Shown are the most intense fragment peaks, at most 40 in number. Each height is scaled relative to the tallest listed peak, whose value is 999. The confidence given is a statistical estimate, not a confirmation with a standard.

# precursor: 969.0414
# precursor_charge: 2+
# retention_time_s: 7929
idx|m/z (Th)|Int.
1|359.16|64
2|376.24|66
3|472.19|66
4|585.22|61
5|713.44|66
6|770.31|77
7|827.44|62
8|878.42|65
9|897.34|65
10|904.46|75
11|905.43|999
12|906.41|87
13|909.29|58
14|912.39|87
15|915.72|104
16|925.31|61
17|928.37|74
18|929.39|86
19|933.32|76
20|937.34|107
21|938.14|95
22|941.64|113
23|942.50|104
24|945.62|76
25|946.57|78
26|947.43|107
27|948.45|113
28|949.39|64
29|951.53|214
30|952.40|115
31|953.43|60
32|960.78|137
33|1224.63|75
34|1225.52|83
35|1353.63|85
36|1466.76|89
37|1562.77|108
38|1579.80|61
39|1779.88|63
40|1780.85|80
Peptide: (tmt)-EILQNYNQSLEK(tmt), very likely
Modified residues: a TMT 6/10/11-plex tag on the N-terminus and a TMT 6/10/11-plex tag on K12 | Monoisotopic mass: 1936.0671 Da | Mass error: +0.6 ppm | Bond coverage: 6 of 11 | From protein: Superkiller complex protein 3 (Skic3, F8VPK0) | Location: 1314-1325 | Species: Mus musculus | Residues the ladder does not order: E1-I2, N7-E11
Fragment matches:
376.24 → y1
472.19 → b2
585.22 → b3
713.44 → b4
827.44 → b5
929.39 → y6-H2O
947.43 → y6
1224.63 → y8

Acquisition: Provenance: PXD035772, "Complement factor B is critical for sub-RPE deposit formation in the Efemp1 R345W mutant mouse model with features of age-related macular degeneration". Derived from Mus musculus. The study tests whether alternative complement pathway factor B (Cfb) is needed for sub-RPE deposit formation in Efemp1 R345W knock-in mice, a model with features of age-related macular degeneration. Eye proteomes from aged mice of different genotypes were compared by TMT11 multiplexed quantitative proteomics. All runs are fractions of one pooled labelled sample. The peptides result from digestion with trypsin. Tandem mass spectra were obtained on Orbitrap Fusion Lumos by means of CID fragmentation. Fragments were measured at unit resolution, so match them within 0.5 m/z.